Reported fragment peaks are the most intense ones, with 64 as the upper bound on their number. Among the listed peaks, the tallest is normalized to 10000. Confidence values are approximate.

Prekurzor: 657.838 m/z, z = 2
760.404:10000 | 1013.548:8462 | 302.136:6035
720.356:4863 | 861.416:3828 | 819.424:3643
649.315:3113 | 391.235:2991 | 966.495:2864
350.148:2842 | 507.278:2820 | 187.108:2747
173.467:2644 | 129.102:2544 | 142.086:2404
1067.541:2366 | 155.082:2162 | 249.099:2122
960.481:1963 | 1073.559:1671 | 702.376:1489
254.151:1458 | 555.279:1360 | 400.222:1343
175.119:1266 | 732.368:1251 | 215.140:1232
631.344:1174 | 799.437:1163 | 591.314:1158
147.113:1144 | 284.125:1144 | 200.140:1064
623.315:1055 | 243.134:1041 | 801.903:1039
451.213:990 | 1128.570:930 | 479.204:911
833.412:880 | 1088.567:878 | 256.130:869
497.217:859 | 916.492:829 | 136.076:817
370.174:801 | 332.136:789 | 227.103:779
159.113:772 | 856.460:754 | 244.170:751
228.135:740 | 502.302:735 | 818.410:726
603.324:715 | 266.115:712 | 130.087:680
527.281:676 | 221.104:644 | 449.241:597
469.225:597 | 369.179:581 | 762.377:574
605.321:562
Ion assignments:
129.102 y1-H2O+
130.087 y1-NH3+
147.113 y1+
159.113 a1+
254.151 int(PGV)
256.130 int(SAP)
284.125 b2-H2O+
302.136 b2+
369.179 int(DPGV)
370.174 int(PNSA)
391.235 y3+
507.278 y10++
527.281 a5+
555.279 b5+
760.404 y7+
916.492 y9+
1013.548 y10+
1128.570 y11+
Sequences that fit:
* K(+58.01)DPGVPNSAPFK: 75%
Observed mass: 1313.661 Da

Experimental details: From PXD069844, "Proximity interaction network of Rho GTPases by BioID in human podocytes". The biological material was derived from Homo sapiens. Recorded for this sample: material: immortalized podocytes, streptavidin pulldown; treatment: BioID bait Cdc42; genotype: wild type. Proteolytic enzyme: trypsin. Source instrument: Orbitrap Fusion.